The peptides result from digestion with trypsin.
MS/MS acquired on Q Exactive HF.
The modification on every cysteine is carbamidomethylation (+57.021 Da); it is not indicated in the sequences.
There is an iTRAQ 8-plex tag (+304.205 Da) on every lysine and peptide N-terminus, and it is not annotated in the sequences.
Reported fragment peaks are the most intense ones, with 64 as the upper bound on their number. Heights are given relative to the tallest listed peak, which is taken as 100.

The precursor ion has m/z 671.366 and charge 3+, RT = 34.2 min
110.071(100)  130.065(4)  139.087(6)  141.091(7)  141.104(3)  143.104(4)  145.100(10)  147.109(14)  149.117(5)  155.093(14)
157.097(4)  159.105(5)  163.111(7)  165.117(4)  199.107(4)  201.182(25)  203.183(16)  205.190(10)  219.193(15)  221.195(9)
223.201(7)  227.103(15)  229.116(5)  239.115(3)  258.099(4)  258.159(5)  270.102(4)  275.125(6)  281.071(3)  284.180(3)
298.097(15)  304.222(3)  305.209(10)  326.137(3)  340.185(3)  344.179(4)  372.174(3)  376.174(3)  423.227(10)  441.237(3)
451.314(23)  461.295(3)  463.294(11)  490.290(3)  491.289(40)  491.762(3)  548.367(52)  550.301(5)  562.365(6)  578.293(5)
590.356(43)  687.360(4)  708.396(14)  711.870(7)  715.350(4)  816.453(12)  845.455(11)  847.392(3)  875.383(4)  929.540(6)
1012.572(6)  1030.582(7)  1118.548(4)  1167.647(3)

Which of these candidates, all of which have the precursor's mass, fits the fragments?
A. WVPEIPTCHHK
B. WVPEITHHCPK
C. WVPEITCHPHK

B
b and y ions matched to peaks: 6 for A, 13 for B and 8 for C.

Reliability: 99%
Matched peaks: [(110.071, "H immonium"), (199.107, "int(PE-CO)"), (227.103, "int(PE)"), (270.102, "int(HC-CO)"), (275.125, "int(HH)"), (298.097, "int(HC)"), (305.209, "intact tag"), (340.185, "int(PEI)"), (344.179, "int(EIT)"), (423.227, "y4++"), (451.314, "y1"), (463.294, "a1"), (491.289, "b1"), (491.762, "y5++"), (548.367, "y2"), (562.365, "a2"), (578.293, "int(PEITH)"), (590.356, "b2"), (708.396, "y3"), (711.870, "y9++"), (715.350, "int(PEITHH)"), (816.453, "b4"), (845.455, "y4"), (929.540, "b5"), (1012.572, "b6-H2O"), (1030.582, "b6"), (1167.647, "b7")]